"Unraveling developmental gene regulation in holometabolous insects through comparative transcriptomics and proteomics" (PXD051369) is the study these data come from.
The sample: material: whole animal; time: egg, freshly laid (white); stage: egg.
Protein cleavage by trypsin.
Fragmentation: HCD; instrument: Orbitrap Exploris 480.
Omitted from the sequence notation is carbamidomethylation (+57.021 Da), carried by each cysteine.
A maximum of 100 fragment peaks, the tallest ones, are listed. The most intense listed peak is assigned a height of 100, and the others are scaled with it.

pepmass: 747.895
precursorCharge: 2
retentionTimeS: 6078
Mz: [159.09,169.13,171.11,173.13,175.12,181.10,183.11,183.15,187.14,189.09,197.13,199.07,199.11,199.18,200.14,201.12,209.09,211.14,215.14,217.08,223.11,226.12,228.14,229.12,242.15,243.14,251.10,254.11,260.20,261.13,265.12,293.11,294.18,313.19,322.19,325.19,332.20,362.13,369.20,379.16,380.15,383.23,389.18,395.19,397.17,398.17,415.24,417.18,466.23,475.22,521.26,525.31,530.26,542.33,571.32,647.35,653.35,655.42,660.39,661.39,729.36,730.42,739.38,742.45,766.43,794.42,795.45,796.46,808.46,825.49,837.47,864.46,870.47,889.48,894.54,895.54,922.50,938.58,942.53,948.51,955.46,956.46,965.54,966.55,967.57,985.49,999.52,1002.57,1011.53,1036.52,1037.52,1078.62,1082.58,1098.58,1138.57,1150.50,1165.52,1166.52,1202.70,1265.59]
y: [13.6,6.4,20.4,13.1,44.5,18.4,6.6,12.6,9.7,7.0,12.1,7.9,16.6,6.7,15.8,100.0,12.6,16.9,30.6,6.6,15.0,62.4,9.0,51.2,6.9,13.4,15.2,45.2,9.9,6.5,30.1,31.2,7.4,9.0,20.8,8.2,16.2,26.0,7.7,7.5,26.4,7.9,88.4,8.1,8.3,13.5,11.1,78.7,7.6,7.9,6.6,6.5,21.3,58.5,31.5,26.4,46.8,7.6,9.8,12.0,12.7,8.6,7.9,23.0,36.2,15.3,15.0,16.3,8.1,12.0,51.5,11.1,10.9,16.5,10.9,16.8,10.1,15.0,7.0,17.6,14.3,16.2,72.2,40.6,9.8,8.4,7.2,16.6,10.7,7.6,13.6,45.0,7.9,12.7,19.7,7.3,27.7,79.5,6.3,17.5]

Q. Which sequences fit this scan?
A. YESILM(ox)SLPLNAK (0.99)

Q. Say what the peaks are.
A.
y2-H2O: 200.14
y2-NH3: 201.12
a2: 265.12
b2: 293.11
y3: 332.20
b3-H2O: 362.13
b3: 380.15
b4-H2O: 475.22
y5-NH3: 525.31
y5: 542.33
y6: 655.42
prec-NH3^2: 739.38
y7: 742.45
y8-CH4SO: 825.49
y8: 889.48
y9: 1002.57
y11: 1202.70

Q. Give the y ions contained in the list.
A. y3, y5, y6, y7, y8, y9 and y11.

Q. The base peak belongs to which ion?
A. The annotation at m/z 201.12 is y2-NH3, which stands for the last 2 residues (AK), charge 1+ after loss of ammonia.